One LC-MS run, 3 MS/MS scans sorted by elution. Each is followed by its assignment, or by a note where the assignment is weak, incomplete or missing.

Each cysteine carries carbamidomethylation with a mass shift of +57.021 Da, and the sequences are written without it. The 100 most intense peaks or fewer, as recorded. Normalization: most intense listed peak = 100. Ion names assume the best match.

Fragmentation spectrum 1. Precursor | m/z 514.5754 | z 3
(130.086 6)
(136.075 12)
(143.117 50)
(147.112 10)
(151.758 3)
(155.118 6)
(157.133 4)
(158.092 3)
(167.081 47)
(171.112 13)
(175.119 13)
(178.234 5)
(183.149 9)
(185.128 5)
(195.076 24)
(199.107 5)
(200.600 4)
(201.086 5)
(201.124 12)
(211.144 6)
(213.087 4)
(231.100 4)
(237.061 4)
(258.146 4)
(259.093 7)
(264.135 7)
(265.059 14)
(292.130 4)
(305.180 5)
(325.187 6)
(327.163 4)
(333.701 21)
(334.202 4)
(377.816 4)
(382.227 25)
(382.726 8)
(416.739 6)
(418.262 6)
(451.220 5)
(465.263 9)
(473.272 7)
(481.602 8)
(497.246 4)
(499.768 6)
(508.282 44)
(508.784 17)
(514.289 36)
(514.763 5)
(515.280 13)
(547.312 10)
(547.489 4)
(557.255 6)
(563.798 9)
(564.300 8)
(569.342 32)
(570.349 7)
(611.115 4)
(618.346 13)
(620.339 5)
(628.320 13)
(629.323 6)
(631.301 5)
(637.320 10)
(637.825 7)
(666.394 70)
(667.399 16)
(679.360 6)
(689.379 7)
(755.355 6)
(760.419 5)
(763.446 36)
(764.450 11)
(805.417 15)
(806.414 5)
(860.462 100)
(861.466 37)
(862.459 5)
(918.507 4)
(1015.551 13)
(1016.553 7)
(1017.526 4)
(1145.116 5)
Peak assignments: 147.11 -> y1+ +K, 305.18 -> y3+ +SA, 418.26 -> y4+ +L, 547.31 -> y5+ +E, 618.35 -> y6+ +A, 689.38 -> y7+ +A, 760.42 -> y8+ +A, 259.09 -> b2+ +[Acetyl]-SE, 130.09 -> y1-NH3+, 201.12 -> y2-NH3+, 755.36 -> b7-H3PO4+, 231.10 -> a2+
Peptide: [Acetyl]-SEKS[Phospho]VEAAAELSAK (prob. 0.90)
Species: Mus musculus

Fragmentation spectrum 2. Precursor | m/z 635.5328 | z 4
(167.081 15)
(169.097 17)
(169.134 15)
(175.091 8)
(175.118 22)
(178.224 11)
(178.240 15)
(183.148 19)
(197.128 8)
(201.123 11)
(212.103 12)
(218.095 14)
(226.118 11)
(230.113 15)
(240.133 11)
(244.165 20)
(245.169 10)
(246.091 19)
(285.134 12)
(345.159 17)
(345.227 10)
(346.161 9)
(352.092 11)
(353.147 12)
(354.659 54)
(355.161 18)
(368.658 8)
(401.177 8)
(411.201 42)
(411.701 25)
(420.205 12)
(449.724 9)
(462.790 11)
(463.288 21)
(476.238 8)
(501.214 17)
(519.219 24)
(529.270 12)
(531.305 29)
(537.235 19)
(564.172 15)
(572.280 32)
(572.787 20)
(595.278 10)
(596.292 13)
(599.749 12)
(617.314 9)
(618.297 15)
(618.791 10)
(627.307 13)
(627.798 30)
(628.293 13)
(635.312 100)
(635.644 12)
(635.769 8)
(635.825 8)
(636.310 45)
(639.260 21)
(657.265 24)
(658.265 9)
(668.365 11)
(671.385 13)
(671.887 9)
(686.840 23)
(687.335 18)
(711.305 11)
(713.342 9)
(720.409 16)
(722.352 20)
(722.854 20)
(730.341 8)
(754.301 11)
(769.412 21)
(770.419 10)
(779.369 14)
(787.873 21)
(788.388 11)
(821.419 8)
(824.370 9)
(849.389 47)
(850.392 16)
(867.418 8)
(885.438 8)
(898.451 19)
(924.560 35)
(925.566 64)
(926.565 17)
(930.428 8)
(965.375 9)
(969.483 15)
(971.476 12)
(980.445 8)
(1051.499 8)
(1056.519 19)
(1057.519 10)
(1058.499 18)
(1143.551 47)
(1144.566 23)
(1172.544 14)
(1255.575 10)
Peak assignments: 175.12 -> y1+ +R, 345.23 -> y3+ +AV, 531.31 -> y4+ +W, 668.37 -> y5+ +H, 769.41 -> y6+ +T, 898.45 -> y7+ +E, 449.72 -> y7++, 969.48 -> y8+ +A, 1056.52 -> y9+ +S, 1143.55 -> y10+ +S, 572.28 -> y10++, 686.84 -> y12++ +TQ, 722.35 -> y13++ +A, 787.87 -> y14++ +M, 285.13 -> b2+ +FH, 501.21 -> b4+ +DT, 965.38 -> b8+, 476.24 -> y8-H2O++, 627.31 -> y11-H2O++, 627.80 -> y11-NH3++, 713.34 -> y13-H2O++, 779.37 -> y14-NH3++, 657.27 -> b6-H3PO4+, 352.09 -> int. SS[Phospho]P, 572.79 -> y10++ isotope, 658.27 -> b6-H3PO4+ isotope, 687.34 -> y12++ isotope, 722.85 -> y13++ isotope, 770.42 -> y6+ isotope, 1057.52 -> y9+ isotope
Peptide: FHDTSS[Phospho]PLMATQSSAETHWAVR (prob. 0.75); alternatively FHDTS[Phospho]SPLMATQSSAETHWAVR (prob. 0.20)
Localization is not certain.
Species: Mus musculus

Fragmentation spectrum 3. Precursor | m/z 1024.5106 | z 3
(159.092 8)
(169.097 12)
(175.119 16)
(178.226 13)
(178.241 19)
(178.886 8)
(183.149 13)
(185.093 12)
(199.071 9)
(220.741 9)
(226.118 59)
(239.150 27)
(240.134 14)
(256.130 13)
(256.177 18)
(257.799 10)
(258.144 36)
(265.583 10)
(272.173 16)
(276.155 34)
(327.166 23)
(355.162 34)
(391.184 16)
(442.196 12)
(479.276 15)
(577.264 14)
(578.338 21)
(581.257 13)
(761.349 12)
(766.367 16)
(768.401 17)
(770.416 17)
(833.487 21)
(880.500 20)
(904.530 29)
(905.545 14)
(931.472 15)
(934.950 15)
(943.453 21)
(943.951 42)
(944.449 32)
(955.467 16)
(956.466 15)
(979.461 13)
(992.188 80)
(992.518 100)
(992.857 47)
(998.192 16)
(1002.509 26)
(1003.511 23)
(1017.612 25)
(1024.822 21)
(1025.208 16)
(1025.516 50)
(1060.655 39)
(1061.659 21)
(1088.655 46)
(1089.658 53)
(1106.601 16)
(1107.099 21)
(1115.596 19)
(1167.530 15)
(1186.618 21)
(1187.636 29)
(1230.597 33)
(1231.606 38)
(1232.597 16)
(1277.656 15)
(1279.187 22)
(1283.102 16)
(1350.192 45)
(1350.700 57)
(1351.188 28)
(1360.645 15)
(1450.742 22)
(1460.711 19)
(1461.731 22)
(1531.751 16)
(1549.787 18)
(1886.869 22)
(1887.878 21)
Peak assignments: 276.16 -> y2+ +EK, 391.18 -> y3+ +D, 577.26 -> y4+ +W, 1230.60 -> y10+, 1460.71 -> y12+ +TE, 1531.75 -> y13+ +A, 766.37 -> y13++, 943.45 -> y16++ +PQE, 256.18 -> b2+ +VR, 931.47 -> b9+, 1002.51 -> b10+ +A, 1115.60 -> b11+ +L, 1186.62 -> b12+ +A, 258.14 -> y2-H2O+, 934.95 -> y16-NH3++, 239.15 -> b2-NH3+, 479.28 -> b5-H3PO4+, 578.34 -> b6-H3PO4+, 833.49 -> b9-H3PO4+, 904.53 -> b10-H3PO4+, 1017.61 -> b11-H3PO4+, 1088.66 -> b12-H3PO4+, 355.16 -> int. PQE, 159.09 -> Imm-W, 943.95 -> y16++ isotope, 944.45 -> y16++ 2nd isotope, 1003.51 -> b10+ isotope, 1089.66 -> b12-H3PO4+ isotope, 1231.61 -> y10+ isotope
Peptide: VRPGS[Phospho]VLAAALAPQEATEPVRDVSWDEK (prob. 0.90)
Species: Mus musculus

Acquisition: The origin of the sample is Mus musculus. Conditions of this sample: strain: C57; material: sensorimotor cortex homogenate; treatment: alpha-synuclein preformed fibrils; time: 3 months post-injection; extract: phosphopeptide enrichment (PolyMAC). The sample was digested using trypsin. Instrument and fragmentation method: Orbitrap Fusion Lumos, HCD.